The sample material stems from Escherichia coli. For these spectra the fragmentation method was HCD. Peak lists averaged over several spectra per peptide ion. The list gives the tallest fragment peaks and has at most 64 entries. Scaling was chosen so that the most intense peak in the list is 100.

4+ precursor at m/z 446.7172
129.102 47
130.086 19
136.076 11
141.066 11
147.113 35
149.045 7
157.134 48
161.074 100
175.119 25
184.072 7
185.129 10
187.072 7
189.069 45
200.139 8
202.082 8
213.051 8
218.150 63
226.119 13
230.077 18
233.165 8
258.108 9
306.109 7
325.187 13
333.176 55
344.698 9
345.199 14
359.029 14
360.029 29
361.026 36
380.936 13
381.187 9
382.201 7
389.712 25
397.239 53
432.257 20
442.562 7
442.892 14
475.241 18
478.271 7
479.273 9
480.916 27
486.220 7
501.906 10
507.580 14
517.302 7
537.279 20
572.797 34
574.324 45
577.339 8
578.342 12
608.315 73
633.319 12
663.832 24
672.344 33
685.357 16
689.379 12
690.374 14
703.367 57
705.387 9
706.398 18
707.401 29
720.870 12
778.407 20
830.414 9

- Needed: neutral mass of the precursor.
  Subtract 1.00728 from the m/z and multiply the result by 4: 1782.840 Da.

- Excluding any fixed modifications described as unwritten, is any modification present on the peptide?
  Nope.

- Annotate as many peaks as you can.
  175.119 [y1], 202.082 [a2], 213.051 [b2-NH3], 230.077 [b2], 382.201 [y9^3], 432.257 [y3], 480.916 [y12^3], 537.279 [y8^2], 572.797 [y9^2], 608.315 [y10^2], 663.832 [y11-NH3^2], 672.344 [y11^2], 720.870 [y12^2], 830.414 [y6]

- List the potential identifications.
  1) NDNPQAASRPWDKER, probability 0.99

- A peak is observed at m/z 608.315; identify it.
  Peak at m/z 608.315, assigned y10^2: the last 10 residues (AASRPWDKER), charge 2+.

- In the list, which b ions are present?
  b2.

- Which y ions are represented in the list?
  y1, y3, y6, y8, y9, y10, y11 and y12.

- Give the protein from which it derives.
  3-oxoacyl-[acyl-carrier-protein] synthase 2 (fabF, P0AAI5), residues 213 to 227.